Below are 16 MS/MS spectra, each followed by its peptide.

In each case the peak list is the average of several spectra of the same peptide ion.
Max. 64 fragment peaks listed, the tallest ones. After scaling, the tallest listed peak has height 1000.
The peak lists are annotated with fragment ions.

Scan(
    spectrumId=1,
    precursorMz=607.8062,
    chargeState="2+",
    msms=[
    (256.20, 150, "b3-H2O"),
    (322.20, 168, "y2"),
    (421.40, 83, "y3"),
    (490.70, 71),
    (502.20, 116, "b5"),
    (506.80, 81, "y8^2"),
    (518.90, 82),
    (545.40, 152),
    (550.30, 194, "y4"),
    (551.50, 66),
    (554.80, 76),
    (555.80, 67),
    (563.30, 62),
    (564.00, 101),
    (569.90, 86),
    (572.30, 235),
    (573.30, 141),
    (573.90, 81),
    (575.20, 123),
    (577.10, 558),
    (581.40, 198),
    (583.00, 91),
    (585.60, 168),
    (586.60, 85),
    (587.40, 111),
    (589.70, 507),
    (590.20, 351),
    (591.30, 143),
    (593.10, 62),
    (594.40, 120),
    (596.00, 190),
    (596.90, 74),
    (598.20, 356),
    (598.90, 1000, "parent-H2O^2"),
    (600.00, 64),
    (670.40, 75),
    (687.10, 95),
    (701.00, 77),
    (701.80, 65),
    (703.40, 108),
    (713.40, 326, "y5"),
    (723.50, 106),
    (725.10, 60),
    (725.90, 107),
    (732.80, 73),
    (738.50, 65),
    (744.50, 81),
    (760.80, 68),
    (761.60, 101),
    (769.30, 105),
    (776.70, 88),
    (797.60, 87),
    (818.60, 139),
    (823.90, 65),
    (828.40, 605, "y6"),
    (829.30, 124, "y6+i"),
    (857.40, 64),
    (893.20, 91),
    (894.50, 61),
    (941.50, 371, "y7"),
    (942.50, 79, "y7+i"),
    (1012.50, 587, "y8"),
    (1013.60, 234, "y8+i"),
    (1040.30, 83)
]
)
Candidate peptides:
1. TTALDYEVFR (confidence 99%)
From protein: Factor arrest protein 11 (far11, O13665)
Protein positions: 278-287

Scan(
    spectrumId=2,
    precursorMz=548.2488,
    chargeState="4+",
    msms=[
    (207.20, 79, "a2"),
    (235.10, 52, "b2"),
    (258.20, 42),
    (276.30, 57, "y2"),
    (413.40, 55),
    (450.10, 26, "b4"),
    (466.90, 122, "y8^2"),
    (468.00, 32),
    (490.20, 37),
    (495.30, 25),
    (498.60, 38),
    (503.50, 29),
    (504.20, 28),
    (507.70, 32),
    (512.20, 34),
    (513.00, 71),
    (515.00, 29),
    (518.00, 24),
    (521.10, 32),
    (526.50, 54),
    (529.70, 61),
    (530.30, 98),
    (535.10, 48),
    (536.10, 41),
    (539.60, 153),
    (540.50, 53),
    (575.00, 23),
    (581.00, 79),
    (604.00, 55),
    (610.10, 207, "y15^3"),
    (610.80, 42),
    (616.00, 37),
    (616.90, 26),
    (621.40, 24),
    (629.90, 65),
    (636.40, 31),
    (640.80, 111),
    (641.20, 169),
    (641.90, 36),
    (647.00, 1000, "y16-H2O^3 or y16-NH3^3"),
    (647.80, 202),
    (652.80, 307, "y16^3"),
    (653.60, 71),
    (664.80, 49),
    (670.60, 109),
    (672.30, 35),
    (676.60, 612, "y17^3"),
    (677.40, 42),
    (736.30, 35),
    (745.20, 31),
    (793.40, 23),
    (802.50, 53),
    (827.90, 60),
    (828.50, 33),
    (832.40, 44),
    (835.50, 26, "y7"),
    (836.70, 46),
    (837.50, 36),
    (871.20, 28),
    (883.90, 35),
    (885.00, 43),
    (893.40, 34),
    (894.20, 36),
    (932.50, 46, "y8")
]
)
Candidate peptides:
1. YAQSHDQQYHPTESLEEK (confidence 99%)
From protein: U1 small nuclear ribonucleoprotein 70 kDa homolog (usp101, O13829)
Protein positions: 46-63

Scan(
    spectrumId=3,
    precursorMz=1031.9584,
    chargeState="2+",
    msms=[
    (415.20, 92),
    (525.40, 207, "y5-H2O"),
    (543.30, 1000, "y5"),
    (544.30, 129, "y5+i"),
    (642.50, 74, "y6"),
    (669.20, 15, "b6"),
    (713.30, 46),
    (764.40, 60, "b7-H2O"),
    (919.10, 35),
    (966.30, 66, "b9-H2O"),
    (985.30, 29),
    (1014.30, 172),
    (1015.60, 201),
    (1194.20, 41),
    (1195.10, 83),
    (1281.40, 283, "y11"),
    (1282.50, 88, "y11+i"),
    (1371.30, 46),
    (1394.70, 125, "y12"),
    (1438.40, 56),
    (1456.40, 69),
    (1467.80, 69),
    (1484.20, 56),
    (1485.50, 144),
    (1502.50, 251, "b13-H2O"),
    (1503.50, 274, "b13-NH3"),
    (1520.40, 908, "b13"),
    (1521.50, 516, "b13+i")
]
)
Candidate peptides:
1. VGDM(+15.99)SYISDC(+57.02)NYVPPTTK (confidence 90%)
From protein: Putative hydrolase C777.06c (SPCC777.06c, O74545)
Protein positions: 204-221

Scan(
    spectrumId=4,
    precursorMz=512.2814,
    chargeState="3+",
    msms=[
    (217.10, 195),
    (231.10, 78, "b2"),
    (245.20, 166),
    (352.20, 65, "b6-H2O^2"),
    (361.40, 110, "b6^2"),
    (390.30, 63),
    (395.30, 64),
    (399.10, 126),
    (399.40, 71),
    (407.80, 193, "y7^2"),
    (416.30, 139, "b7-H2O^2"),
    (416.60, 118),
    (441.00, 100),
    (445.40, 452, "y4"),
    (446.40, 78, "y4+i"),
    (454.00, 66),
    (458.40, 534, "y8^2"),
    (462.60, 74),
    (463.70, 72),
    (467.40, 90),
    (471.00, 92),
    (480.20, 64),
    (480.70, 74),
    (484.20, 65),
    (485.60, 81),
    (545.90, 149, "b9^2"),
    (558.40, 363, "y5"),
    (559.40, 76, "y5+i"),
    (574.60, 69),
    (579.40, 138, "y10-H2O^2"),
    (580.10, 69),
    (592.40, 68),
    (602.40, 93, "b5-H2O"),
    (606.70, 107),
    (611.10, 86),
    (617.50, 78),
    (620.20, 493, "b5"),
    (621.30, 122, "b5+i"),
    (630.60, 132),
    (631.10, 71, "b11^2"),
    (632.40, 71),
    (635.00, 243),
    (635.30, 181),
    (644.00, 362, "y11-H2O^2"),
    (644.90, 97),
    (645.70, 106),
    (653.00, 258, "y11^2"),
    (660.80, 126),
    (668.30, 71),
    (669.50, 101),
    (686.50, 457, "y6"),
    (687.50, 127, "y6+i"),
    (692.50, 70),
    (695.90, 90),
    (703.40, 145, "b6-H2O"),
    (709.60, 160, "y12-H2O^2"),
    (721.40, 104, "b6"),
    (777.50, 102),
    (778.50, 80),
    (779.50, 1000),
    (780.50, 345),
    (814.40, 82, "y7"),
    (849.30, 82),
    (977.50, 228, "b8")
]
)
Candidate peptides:
1. VMEFLTQQLGLQK (confidence 99%)
From protein: Protein translation factor sui1 (sui1, P79060)
Protein positions: 89-101

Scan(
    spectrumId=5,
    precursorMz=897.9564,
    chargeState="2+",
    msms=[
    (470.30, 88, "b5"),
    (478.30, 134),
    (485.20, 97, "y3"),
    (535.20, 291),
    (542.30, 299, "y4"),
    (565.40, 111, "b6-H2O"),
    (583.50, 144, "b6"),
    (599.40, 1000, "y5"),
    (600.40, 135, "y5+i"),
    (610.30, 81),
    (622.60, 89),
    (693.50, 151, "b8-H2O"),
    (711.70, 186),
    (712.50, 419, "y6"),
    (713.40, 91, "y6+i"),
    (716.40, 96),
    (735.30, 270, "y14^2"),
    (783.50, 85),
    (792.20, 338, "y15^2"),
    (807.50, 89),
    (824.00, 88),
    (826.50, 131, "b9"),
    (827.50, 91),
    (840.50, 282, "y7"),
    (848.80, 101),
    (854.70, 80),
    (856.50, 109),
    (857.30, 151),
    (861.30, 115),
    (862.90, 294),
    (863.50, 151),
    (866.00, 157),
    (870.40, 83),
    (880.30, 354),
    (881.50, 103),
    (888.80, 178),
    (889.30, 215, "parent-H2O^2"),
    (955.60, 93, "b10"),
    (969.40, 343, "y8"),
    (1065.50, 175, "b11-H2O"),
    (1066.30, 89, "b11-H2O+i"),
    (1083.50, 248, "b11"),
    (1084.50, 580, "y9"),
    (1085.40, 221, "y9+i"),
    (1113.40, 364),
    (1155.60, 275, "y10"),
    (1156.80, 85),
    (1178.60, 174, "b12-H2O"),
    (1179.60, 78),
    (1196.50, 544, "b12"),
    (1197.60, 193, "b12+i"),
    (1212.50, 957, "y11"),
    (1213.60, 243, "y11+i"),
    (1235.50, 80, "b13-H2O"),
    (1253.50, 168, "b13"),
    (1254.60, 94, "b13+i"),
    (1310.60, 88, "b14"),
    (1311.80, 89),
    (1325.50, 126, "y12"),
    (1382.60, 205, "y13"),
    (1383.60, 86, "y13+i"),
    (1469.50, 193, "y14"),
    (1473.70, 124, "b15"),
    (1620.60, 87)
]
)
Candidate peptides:
1. VLISGLGADEQLGGYM(+15.99)R (confidence 99%)
From protein: Asparagine synthetase domain-containing protein C4F6.11c (SPBC4F6.11c, O74397)
Protein positions: 409-425

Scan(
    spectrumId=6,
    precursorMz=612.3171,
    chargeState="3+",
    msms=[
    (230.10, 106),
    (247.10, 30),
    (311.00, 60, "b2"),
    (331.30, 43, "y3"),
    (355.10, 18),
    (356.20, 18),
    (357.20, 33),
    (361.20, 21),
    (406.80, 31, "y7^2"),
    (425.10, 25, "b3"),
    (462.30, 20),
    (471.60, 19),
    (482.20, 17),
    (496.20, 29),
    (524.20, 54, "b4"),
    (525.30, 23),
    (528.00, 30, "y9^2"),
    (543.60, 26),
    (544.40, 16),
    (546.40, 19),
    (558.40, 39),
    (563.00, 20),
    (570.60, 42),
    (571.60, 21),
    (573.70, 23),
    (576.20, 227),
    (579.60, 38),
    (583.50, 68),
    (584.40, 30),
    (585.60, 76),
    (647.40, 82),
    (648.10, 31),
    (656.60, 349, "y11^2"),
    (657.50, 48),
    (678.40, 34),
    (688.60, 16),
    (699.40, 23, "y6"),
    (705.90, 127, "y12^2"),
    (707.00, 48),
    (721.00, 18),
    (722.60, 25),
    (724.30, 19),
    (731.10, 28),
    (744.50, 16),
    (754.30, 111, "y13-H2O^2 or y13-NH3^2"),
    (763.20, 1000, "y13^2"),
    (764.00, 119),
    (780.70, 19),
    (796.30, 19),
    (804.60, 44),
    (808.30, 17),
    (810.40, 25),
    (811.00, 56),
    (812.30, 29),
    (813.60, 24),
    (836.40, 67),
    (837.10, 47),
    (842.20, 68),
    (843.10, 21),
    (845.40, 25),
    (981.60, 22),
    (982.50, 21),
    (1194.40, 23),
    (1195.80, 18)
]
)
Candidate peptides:
1. YM(+15.99)NVEQLELRPDLAK (confidence 99%)
From protein: PDZ domain-containing protein C23G3.12c (SPAC23G3.12c, Q9P7S1)
Protein positions: 145-159

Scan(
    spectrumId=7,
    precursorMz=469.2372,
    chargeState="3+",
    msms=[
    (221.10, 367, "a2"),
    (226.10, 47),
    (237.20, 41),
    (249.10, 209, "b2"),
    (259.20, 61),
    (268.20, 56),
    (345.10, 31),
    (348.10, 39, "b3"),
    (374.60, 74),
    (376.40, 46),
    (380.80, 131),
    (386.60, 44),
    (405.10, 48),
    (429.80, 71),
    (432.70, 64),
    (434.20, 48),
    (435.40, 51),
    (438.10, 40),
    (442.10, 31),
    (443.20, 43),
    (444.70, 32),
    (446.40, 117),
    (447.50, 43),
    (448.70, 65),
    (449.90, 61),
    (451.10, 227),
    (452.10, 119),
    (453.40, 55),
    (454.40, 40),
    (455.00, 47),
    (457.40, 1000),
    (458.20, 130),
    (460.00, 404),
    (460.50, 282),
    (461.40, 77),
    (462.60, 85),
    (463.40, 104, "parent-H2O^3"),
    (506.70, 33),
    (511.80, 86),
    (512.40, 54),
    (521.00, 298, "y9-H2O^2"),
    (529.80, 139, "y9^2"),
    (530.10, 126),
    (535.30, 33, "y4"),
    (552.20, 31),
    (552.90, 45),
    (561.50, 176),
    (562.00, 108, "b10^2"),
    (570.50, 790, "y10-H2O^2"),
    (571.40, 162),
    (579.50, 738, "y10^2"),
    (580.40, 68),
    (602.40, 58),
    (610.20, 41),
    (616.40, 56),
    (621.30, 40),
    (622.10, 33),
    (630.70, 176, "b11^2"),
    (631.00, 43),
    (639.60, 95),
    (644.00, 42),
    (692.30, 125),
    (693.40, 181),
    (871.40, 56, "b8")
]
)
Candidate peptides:
1. TFVHTLGDHNHK (confidence 95%)
From protein: DNA-directed RNA polymerases I, II, and III subunit RPABC1 (rpb5, Q09191)
Protein positions: 89-100

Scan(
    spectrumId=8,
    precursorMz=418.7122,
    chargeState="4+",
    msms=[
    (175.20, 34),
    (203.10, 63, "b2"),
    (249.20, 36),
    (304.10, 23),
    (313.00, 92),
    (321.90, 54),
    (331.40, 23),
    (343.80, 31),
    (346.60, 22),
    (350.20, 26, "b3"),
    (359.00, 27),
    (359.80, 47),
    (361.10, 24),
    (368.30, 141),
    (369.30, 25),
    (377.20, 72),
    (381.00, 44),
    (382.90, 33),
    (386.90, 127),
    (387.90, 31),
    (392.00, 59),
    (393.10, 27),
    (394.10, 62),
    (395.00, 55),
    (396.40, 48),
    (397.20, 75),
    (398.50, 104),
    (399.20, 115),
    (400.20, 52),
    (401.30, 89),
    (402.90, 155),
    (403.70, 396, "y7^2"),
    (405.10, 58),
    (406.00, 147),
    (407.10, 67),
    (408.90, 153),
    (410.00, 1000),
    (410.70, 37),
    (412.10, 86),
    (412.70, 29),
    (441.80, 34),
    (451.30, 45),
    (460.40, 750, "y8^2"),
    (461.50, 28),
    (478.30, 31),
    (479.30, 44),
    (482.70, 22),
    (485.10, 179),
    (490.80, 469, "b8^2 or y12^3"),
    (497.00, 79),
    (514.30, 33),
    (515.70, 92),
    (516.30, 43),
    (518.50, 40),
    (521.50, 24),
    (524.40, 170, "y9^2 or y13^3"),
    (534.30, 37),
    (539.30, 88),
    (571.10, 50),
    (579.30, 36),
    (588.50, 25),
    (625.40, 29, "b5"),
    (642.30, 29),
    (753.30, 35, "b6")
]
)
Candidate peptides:
1. TTFM(+15.99)QQLNAHLHSK (confidence 99%)
From protein: GPN-loop GTPase 1 (SPBC119.15, O42906)
Protein positions: 22-35

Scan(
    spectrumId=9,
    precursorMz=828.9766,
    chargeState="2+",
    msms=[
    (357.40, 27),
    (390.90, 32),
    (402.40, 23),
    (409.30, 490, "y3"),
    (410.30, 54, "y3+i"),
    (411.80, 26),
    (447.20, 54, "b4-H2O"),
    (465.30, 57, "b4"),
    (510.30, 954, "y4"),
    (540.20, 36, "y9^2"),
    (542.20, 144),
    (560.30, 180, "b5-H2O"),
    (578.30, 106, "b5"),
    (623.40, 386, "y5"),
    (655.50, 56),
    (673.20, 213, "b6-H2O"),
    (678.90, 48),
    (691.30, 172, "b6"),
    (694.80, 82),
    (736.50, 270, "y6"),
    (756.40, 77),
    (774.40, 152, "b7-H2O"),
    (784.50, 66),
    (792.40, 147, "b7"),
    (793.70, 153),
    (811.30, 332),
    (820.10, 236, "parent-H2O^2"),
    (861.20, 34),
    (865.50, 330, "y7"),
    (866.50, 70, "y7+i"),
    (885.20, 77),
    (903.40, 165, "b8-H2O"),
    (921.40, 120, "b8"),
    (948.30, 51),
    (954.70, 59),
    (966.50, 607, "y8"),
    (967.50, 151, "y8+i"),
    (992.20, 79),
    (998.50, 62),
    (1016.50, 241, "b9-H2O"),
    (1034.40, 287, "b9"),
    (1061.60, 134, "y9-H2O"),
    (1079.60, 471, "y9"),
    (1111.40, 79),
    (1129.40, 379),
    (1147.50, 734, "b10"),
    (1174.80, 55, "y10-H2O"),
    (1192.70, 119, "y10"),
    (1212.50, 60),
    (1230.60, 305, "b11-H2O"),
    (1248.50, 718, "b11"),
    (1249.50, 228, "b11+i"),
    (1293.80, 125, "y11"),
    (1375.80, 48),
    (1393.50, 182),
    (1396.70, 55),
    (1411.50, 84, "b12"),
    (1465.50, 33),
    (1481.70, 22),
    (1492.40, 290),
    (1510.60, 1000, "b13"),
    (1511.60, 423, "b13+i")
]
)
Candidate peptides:
1. SYLTLLTELITYVK (confidence 99%)
From protein: Adenylyl cyclase-associated protein (cap1, P36621)
Protein positions: 249-262

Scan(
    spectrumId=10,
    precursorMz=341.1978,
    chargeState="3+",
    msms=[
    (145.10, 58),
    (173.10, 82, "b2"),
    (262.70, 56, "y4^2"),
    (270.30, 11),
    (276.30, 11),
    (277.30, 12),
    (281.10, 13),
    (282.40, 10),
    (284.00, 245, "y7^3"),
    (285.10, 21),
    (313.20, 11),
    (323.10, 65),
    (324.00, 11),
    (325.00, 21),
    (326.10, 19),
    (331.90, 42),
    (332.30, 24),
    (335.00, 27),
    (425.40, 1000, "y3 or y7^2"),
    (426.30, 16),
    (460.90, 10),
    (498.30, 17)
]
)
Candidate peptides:
1. TAPLDVHIR (confidence 99%)
From protein: Inclusion body clearance protein IML2 (SPBC83.16c, O94699)
Protein positions: 389-397

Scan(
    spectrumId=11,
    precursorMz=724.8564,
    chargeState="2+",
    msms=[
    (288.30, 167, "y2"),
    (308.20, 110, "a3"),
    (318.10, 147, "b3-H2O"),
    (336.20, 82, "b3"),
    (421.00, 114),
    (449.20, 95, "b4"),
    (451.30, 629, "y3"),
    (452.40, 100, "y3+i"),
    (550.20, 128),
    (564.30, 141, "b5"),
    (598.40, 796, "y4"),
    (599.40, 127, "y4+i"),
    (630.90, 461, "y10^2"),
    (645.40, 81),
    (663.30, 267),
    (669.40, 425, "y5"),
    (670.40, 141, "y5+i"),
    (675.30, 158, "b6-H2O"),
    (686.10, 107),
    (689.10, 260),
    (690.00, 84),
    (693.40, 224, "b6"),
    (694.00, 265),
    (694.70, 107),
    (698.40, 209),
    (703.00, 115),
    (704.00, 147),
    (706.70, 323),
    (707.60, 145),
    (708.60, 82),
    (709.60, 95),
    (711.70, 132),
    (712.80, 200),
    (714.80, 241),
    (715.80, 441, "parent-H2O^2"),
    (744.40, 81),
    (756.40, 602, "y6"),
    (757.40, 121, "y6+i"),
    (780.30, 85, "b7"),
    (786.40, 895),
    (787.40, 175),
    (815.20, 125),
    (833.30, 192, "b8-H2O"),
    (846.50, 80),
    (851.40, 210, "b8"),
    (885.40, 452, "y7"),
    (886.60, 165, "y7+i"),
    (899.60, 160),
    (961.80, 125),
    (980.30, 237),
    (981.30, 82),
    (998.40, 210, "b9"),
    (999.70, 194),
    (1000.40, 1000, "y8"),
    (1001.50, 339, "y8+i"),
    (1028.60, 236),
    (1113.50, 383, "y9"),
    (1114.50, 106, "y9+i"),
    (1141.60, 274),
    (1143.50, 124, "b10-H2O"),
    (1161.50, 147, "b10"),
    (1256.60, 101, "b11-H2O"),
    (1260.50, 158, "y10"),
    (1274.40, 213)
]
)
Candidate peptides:
1. TSFLDESAFYIR (confidence 99%)
From protein: DNA-directed RNA polymerase III subunit rpc31 (rpc31, Q8WZJ8)
Protein positions: 59-70

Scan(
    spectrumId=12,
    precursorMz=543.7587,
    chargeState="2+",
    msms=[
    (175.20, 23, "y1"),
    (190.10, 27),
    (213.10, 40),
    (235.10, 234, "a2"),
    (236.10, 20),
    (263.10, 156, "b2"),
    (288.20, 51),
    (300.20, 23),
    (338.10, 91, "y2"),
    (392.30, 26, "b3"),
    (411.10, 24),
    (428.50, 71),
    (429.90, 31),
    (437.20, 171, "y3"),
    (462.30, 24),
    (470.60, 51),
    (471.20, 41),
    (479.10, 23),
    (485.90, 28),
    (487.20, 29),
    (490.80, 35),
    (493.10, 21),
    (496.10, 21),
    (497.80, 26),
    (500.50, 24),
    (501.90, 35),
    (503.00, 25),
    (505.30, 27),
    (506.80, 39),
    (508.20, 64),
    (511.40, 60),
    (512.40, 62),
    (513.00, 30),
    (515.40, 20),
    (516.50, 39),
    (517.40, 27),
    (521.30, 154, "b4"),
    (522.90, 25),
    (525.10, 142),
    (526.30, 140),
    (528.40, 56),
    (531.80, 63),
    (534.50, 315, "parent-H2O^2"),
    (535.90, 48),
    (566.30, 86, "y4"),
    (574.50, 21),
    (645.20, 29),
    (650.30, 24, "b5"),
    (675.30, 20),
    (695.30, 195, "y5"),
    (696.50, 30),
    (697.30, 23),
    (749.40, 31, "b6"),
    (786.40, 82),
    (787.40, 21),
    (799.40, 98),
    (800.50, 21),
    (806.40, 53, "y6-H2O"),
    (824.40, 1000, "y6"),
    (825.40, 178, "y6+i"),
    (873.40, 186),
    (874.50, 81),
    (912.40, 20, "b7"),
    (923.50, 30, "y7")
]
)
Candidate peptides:
1. YVEEEVYR (confidence 99%)
From protein: RNA binding exosome specificity factor Mmi1 (mmi1, O74958)
Protein positions: 195-202

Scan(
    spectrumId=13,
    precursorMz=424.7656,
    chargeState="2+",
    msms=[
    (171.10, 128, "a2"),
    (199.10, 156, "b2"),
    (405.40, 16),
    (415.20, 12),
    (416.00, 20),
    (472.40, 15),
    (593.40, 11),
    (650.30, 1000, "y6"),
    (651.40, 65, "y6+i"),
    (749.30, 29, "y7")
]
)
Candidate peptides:
1. VVGYVLAK (confidence 90%)
From protein: N-terminal acetyltransferase A complex catalytic subunit ard1 (ard1, Q9UTI3)
Protein positions: 52-59

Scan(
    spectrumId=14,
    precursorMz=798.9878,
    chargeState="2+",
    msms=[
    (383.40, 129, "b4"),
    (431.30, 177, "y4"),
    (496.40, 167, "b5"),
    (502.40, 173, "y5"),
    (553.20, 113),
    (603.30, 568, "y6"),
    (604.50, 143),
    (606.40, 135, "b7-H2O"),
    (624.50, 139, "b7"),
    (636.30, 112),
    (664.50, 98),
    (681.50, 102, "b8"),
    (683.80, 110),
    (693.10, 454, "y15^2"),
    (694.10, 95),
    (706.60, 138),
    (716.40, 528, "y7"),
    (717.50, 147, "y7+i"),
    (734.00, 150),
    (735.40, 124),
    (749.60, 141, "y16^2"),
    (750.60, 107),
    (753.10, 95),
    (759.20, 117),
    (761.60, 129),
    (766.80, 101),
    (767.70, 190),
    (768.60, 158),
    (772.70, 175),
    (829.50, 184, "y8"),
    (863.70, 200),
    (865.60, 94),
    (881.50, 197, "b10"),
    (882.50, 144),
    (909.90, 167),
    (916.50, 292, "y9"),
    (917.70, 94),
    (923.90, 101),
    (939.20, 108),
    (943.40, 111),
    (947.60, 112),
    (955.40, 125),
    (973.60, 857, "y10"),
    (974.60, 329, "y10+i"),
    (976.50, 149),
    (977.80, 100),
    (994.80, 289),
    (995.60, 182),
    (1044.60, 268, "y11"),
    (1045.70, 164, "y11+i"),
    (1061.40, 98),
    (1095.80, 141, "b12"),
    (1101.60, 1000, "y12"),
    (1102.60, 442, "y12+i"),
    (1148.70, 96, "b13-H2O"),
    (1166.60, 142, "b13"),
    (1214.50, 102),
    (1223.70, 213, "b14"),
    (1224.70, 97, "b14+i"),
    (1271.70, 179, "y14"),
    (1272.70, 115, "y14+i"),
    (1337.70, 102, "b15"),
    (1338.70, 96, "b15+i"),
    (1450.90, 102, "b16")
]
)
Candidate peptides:
1. VILGIGAGSLITAGNIK (confidence 99%)
From protein: Probable proline dehydrogenase, mitochondrial (SPCC70.03c, O74524)
Protein positions: 16-32

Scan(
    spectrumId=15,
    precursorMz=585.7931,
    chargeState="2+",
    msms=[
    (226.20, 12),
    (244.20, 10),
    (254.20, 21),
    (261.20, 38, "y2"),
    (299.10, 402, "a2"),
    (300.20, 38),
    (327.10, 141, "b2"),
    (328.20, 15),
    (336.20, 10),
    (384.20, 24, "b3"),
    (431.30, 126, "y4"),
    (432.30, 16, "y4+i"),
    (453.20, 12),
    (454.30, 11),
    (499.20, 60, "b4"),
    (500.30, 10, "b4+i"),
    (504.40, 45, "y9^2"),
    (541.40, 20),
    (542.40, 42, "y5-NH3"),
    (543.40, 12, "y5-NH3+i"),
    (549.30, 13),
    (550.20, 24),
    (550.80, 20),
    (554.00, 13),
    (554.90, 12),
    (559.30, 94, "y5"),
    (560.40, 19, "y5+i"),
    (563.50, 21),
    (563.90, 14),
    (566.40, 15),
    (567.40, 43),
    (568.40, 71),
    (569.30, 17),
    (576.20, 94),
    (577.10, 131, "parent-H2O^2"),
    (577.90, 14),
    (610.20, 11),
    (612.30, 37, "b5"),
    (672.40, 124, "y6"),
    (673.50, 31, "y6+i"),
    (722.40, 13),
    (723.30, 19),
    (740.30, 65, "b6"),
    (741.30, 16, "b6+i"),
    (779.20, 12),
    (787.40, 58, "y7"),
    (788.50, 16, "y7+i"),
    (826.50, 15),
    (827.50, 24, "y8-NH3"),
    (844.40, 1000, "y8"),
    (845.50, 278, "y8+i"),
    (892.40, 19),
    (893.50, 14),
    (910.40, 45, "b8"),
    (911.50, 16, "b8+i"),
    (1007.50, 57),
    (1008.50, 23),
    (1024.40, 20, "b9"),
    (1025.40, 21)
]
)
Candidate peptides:
1. YYGDLQGLNK (confidence 99%)
From protein: Phosphoglycerate mutase (gpm1, P36623)
Protein positions: 95-104

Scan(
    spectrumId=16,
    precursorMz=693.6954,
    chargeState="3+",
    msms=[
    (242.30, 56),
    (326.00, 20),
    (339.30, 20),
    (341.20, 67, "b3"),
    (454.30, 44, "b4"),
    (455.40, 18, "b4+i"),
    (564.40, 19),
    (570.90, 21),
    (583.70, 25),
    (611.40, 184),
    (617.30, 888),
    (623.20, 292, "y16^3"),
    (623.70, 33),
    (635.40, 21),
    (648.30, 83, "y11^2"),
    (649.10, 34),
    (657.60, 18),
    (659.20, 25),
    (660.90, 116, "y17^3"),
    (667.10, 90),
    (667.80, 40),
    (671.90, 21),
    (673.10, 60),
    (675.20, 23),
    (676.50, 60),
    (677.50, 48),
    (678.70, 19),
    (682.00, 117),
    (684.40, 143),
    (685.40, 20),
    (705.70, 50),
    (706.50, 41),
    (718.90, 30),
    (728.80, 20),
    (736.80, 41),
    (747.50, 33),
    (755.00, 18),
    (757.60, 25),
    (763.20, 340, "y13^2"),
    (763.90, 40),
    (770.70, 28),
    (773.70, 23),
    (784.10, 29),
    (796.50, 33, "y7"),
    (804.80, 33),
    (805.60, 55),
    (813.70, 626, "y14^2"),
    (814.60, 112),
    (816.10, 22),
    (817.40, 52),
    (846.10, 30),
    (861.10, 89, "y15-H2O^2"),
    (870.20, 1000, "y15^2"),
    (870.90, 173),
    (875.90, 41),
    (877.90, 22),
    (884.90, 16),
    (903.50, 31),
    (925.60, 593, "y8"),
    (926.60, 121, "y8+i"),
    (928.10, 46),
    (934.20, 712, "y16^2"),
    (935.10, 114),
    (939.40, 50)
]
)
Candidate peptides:
1. VLQLTNDLQEEQALAHEK (confidence 99%)
From protein: Myosin type-2 heavy chain 2 (myo3, O14157)
Protein positions: 869-886

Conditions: Biological source: Schizosaccharomyces pombe. The fragments were produced by CID. Fragment masses are of low resolution, good to about 0.5 m/z.